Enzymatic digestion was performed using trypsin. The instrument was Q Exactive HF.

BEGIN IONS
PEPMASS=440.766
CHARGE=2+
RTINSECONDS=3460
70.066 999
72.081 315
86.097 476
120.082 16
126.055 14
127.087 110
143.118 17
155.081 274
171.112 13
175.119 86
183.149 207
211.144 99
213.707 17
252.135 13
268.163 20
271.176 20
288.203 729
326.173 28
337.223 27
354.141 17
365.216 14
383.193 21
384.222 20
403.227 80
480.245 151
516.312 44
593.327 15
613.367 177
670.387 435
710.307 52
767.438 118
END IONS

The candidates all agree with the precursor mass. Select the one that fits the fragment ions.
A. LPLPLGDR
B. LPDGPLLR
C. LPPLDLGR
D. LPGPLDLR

(D)

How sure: 99%
Fragment matches: 70.066 [Imm-P] | 86.097 [Imm-L/I] | 127.087 [int PG-CO] | 155.081 [int PG] | 175.119 [y1] | 183.149 [a2] | 211.144 [b2] | 252.135 [int PGP] | 268.163 [b3] | 271.176 [y2-NH3] | 288.203 [y2] | 326.173 [int PLD] | 337.223 [a4] | 365.216 [b4] | 383.193 [int GPLD] | 384.222 [y7^2] | 403.227 [y3] | 480.245 [int PGPLD] | 516.312 [y4] | 593.327 [b6] | 613.367 [y5] | 670.387 [y6] | 767.438 [y7]